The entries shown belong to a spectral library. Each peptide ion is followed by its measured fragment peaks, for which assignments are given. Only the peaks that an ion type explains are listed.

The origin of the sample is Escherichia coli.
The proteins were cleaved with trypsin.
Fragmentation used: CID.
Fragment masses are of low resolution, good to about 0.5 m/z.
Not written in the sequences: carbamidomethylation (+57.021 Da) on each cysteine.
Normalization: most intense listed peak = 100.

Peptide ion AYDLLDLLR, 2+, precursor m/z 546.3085
175.2	10 (y1)
207.2	19 (a2)
235.1	21 (b2)
288.2	22 (y2)
350.1	40 (b3)
351.1	6 (b3 13C)
401.3	17 (y3)
435.2	11 (a4)
463.1	36 (b4)
464.1	8 (b4 13C)
516.3	90 (y4)
517.3	20 (y4 13C)
537.4	70 (parent-H2O^2)
576.2	59 (b5)
577.3	15 (b5 13C)
629.4	74 (y5)
630.4	23 (y5 13C)
663.3	5 (a6)
691.3	16 (b6)
742.5	28 (y6)
743.4	11 (y6 13C)
804.4	25 (b7)
805.4	9 (b7 13C)
857.5	100 (y7)
858.5	37 (y7 13C)
917.5	33 (b8)
918.5	13 (b8 13C)
ID confidence: confident, 99%